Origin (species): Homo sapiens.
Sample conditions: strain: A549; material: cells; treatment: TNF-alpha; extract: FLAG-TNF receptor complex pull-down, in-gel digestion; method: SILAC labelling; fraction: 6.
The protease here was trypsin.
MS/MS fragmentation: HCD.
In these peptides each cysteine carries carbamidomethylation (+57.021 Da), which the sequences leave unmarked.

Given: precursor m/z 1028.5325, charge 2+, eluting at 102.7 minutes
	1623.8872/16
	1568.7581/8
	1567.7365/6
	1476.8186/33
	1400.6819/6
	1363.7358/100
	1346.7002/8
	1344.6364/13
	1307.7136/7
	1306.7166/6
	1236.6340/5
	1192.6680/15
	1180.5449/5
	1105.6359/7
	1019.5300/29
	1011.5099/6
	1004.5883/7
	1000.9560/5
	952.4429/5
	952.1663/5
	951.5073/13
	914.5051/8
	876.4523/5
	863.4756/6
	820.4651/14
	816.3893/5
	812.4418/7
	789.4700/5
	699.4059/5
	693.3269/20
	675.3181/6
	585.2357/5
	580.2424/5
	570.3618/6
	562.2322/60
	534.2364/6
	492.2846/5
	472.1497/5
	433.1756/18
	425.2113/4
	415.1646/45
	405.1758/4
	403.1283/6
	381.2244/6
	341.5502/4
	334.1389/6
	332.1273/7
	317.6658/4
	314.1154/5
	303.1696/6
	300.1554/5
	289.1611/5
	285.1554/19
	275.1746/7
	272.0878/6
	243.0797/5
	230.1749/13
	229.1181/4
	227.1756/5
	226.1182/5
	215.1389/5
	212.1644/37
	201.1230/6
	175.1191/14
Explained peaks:
1363.7358  y12
562.2322  b5-H2O
415.1646  b4-H2O
1476.8186  y13
1019.5300  parent-H2O^2+
693.3269  b6
285.1554  int(IGN)
433.1756  b4
1623.8872  y14
1192.6680  y10
175.1191  y1
820.4651  y6
1346.7002  y12-NH3
812.4418  y14^2+
1105.6359  y9
1307.7136  y11 isotope
1004.5883  y8
332.1273  b3
1306.7166  y11
675.3181  b6-H2O
580.2424  b5
314.1154  b3-H2O
Proposed peptide: (+42.01)-MASTFIGNSTAIQELFKR
Estimated confidence: secure, 99%
PTMs: acetylation on the N-terminus; Theoretical neutral mass: 2055.0459 Da; Precursor mass error: +2.2 ppm; Bond coverage: 10 of 17; Protein's organism: Homo sapiens; Residues whose order the peaks leave open: M1-S3, A11-I12, Q13-K17